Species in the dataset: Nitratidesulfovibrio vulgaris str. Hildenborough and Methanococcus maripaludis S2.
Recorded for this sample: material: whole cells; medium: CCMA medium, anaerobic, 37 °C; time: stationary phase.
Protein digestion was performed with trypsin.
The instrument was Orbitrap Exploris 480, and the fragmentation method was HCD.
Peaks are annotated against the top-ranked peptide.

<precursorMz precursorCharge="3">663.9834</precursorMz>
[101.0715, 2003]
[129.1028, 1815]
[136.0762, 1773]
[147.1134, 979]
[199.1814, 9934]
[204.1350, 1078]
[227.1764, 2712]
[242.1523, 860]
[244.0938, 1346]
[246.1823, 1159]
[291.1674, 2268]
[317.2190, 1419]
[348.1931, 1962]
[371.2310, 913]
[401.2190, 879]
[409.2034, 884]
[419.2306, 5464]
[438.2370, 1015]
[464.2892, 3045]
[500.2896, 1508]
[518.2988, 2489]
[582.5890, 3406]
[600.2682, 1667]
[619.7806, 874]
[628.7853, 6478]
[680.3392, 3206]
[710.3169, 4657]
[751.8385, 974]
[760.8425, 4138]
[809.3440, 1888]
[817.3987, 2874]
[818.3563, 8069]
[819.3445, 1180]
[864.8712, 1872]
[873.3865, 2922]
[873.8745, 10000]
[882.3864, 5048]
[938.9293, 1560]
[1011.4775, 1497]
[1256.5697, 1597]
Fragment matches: 101.0715 -> imm(Q), 129.1028 -> y1-H2O, 136.0762 -> imm(Y), 147.1134 -> y1, 199.1814 -> a2, 204.1350 -> y2, 227.1764 -> b2, 242.1523 -> internal IQ, 244.0938 -> internal QD, 291.1674 -> y3, 409.2034 -> y9++, 438.2370 -> y4, 619.7806 -> y14-H2O++, 628.7853 -> y14++, 680.3392 -> y8, 710.3169 -> y15++, 751.8385 -> y16-H2O++, 760.8425 -> y16++, 809.3440 -> y17-H2O++, 817.3987 -> y9, 818.3563 -> y17++, 873.3865 -> y18-H2O++, 873.8745 -> y18-NH3++, 882.3864 -> y18++, 938.9293 -> y19++, 1011.4775 -> y11, 1256.5697 -> y14
Proposed sequence: IIQDTYGGMGHHGGGAFSGK
Confidence: confident
Error: +6.1 ppm | Matched intensity: 75% | Bonds covered: 13 of 19 | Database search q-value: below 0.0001 | Source protein: S-adenosylmethionine synthase (metK, Q729A3) | Measured neutral mass: 1988.928 Da | Order not shown by the fragments: G7-M9, G10-H11, G13-A16